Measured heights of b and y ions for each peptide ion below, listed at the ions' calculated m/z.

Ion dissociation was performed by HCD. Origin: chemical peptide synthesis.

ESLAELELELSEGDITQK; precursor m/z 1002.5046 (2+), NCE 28
147.113; 25% (y(1))
217.082; 9% (b(2))
275.171; 5% (y(2))
330.166; 21% (b(3))
376.219; 47% (y(3))
401.203; 11% (b(4))
489.303; 20% (y(4))
530.246; 26% (b(5))
643.330; 12% (b(6))
661.352; 37% (y(6))
772.372; 35% (b(7))
790.394; 34% (y(7))
877.426; 100% (y(8))
885.456; 25% (b(8))
990.510; 74% (y(9))
1014.499; 29% (b(9))
1119.553; 98% (y(10))
1232.637; 73% (y(11))
1343.658; 16% (b(12))
1361.679; 75% (y(12))
1474.764; 52% (y(13))
1603.806; 11% (y(14))

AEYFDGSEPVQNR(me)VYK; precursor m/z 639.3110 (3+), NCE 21
201.087; 26% (b(2))
364.150; 12% (b(3))
509.296; 3% (y(8)(2+))
511.219; 3% (b(4))
573.817; 1% (y(9)(2+))
617.333; 3% (y(10)(2+))
626.246; 2% (b(5))
645.844; 20% (y(11)(2+))
703.357; 52% (y(12)(2+))
776.891; 65% (y(13)(2+))
858.423; 100% (y(14)(2+))
922.944; 2% (y(15)(2+))

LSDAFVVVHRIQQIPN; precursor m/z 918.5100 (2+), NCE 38
133.061; 9% (y(1))
201.123; 12% (b(2))
230.114; 100% (y(2))
316.150; 49% (b(3))
343.198; 5% (y(3))
387.187; 30% (b(4))
534.256; 17% (b(5))
562.814; 10% (b(10)(2+))
633.324; 16% (b(6))
683.385; 16% (b(12)(2+))
732.393; 6% (b(7))
747.415; 13% (b(13)(2+))
868.500; 11% (y(7))
968.520; 4% (b(9))
1005.559; 30% (y(8))
1104.627; 31% (y(9))
1124.621; 8% (b(10))
1203.696; 36% (y(10))
1302.764; 23% (y(11))
1365.764; 6% (b(12))
1449.833; 8% (y(12))
1493.822; 9% (b(13))
1606.906; 3% (b(14))

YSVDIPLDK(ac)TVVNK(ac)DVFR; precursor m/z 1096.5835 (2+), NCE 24
175.119; 5% (y(1))
251.103; 7% (b(2))
322.187; 8% (y(2))
350.171; 1% (b(3))
421.256; 6% (y(3))
465.198; 55% (b(4))
536.283; 9% (y(4))
537.279; 2% (b(9)(2+))
578.282; 41% (b(5))
675.335; 4% (b(6))
706.388; 7% (y(5))
788.419; 2% (b(7))
807.946; 100% (y(13)(2+))
820.431; 29% (y(6))
864.488; 13% (y(14)(2+))
903.446; 2% (b(8))
919.500; 26% (y(7))
971.536; 2% (y(16)(2+))
1018.568; 12% (y(8))
1073.551; 4% (b(9))
1119.616; 18% (y(9))
1174.599; 2% (b(10))
1273.667; 3% (b(11))
1289.721; 11% (y(10))
1372.736; 3% (b(12))
1404.748; 11% (y(11))
1517.832; 4% (y(12))
1614.885; 99% (y(13))
1727.969; 2% (y(14))

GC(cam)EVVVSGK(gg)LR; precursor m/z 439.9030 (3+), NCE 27
175.119; 6% (y(1))
218.059; 21% (b(2))
265.674; 4% (y(3)(2+))
288.203; 7% (y(2))
294.185; 4% (y(4)(2+))
337.701; 12% (y(5)(2+))
347.102; 16% (b(3))
387.235; 5% (y(6)(2+))
436.769; 2% (y(7)(2+))
446.170; 22% (b(4))
530.341; 7% (y(3))
545.239; 20% (b(5))
550.825; 1% (y(9)(2+))
587.362; 33% (y(4))
644.307; 3% (b(6))
674.394; 100% (y(5))
773.463; 33% (y(6))
872.531; 12% (y(7))

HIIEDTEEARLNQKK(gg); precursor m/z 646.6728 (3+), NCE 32
131.081; 1% (y(1)(2+))
251.150; 51% (b(2))
261.156; 27% (y(1))
364.234; 6% (b(3))
389.251; 10% (y(2))
486.291; 9% (y(7)(2+))
493.277; 2% (b(4))
517.309; 3% (y(3))
550.812; 3% (y(8)(2+))
597.791; 2% (b(10)(2+))
608.304; 6% (b(5))
615.333; 2% (y(9)(2+))
631.352; 4% (y(4))
665.857; 14% (y(10)(2+))
711.355; 1% (b(12)(2+))
723.371; 10% (y(11)(2+))
744.436; 2% (y(5))
775.384; 3% (b(13)(2+))
787.892; 24% (y(12)(2+))
838.394; 3% (b(7))
839.431; 9% (b(14)(2+))
844.434; 100% (y(13)(2+))
900.537; 2% (y(6))
900.976; 26% (y(14)(2+))
967.437; 2% (b(8))
971.574; 4% (y(7))
1100.617; 4% (y(8))
1229.660; 2% (y(9))
1330.707; 2% (y(10))
1445.734; 5% (y(11))
1574.777; 2% (y(12))

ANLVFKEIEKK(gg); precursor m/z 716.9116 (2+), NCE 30
186.087; 67% (b(2))
261.156; 42% (y(1))
299.171; 96% (b(3))
389.251; 32% (y(2))
398.240; 24% (b(4))
444.761; 4% (y(6)(2+))
518.293; 34% (y(3))
545.308; 5% (b(5))
567.830; 15% (y(8)(2+))
624.372; 23% (y(9)(2+))
631.377; 16% (y(4))
673.403; 3% (b(6))
681.393; 12% (y(10)(2+))
760.420; 33% (y(5))
802.446; 15% (b(7))
888.515; 43% (y(6))
915.530; 9% (b(8))
1035.583; 100% (y(7))
1044.572; 11% (b(9))
1134.652; 30% (y(8))
1172.667; 10% (b(10))
1247.736; 6% (y(9))

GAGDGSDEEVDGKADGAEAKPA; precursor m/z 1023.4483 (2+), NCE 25
129.066; 1% (b(2))
187.108; 32% (y(2))
301.114; 3% (b(4))
315.203; 14% (y(3))
358.136; 1% (b(5))
386.240; 12% (y(4))
445.168; 4% (b(6))
515.282; 4% (y(5))
560.195; 9% (b(7))
643.341; 16% (y(7))
689.237; 5% (b(8))
743.855; 2% (y(15)(2+))
758.368; 5% (y(8))
766.311; 2% (b(17)(2+))
801.368; 2% (y(16)(2+))
818.280; 8% (b(9))
829.405; 10% (y(9))
830.832; 10% (b(18)(2+))
844.884; 2% (y(17)(2+))
866.351; 32% (b(19)(2+))
873.395; 33% (y(18)(2+))
917.348; 12% (b(10))
930.398; 100% (b(20)(2+))
930.908; 57% (y(19)(2+))
957.500; 2% (y(10))
959.419; 15% (y(20)(2+))
978.924; 8% (b(21)(2+))
1032.375; 22% (b(11))
1089.397; 2% (b(12))
1129.548; 11% (y(12))
1217.492; 6% (b(13))
1228.617; 5% (y(13))
1288.529; 4% (b(14))
1357.659; 4% (y(14))
1403.556; 10% (b(15))
1486.702; 3% (y(15))
1531.614; 4% (b(17))
1660.657; 7% (b(18))
1731.694; 8% (b(19))
1859.789; 6% (b(20))

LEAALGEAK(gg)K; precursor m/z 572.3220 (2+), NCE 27
147.113; 6% (y(1))
243.134; 55% (b(2))
314.171; 34% (b(3))
380.222; 4% (y(6)(2+))
385.208; 31% (b(4))
389.251; 5% (y(2))
451.259; 9% (y(8)(2+))
460.288; 11% (y(3))
498.292; 10% (b(5))
555.314; 2% (b(6))
589.330; 11% (y(4))
646.352; 100% (y(5))
684.356; 2% (b(7))
755.393; 3% (b(8))
759.436; 50% (y(6))
830.473; 32% (y(7))
901.510; 78% (y(8))
997.531; 5% (b(9))
1030.553; 8% (y(9))